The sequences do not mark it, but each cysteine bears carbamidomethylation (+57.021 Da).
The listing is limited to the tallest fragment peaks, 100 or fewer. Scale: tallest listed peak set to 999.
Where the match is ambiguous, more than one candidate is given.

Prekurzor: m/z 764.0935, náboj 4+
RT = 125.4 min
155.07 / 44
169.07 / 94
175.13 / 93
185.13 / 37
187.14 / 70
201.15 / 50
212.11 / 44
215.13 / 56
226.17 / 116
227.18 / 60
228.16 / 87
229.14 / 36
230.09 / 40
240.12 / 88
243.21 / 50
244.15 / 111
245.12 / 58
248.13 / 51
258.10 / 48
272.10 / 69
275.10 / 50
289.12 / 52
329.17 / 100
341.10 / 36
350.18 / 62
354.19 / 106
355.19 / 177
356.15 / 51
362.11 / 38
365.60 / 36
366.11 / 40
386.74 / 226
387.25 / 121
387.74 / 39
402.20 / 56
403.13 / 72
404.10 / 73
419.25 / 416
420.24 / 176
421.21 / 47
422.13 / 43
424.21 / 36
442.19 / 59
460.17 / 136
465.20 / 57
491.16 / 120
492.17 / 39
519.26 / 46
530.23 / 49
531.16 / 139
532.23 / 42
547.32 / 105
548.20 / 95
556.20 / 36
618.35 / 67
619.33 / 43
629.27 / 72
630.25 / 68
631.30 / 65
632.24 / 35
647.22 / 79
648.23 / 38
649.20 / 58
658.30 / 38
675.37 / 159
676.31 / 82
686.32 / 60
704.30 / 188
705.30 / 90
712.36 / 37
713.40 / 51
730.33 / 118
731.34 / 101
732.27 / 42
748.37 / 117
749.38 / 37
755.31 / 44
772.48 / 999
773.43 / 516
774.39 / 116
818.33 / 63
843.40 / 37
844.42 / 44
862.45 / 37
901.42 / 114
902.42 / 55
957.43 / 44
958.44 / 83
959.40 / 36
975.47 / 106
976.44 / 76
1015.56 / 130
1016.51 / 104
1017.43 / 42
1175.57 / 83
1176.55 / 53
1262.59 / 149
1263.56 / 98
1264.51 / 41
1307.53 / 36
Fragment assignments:
y1+ +R: 175.13
y3+ +PF: 419.25
y4+ +Q: 547.32
y5+ +A: 618.35
y6+ +G: 675.37
y7+ +P: 772.48
y7++: 386.74
y8+ +E: 901.42
y9+ +N: 1015.56
y10+ +C: 1175.57
y11+ +S: 1262.59
b2+ +QC: 289.12
b6+: 647.22
b7+ +T: 748.37
b9+ +LN: 975.47
b2-NH3+: 272.10
b3-NH3+: 403.13
b4-NH3+: 460.17
b5-NH3+: 531.16
b6-H2O+: 629.27
b7-H2O+: 730.33
b8-H2O+: 843.40
b8-NH3+: 844.42
b9-H2O+: 957.43
b9-NH3+: 958.44
b5-NH3+ isotope: 532.23
b6+ isotope: 648.23
y6+ isotope: 676.31
b7+ isotope: 749.38
y7+ isotope: 773.43
y8+ isotope: 902.42
b9-NH3+ isotope: 959.40
b9+ isotope: 976.44
y9+ isotope: 1016.51
y10+ isotope: 1176.55
y11+ isotope: 1263.56
ID: QCMGAVTLNPAADSFDISCNEPGAQPFR
Estimated confidence: confident, 99%
Calculated monoisotopic mass: 3052.3477 Da; Precursor error: -0.9 ppm; Explained intensity: 54%; Bonds covered: 14 of 27; Neutral mass: 3052.345 Da; Stretches of unproven order: Q1-C2, M3-V6, L8-N9, P10-I17, P26-F27

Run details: The sample originates from Mus musculus. Digestion enzyme: trypsin. Fragment masses are of low resolution, good to about 0.5 m/z.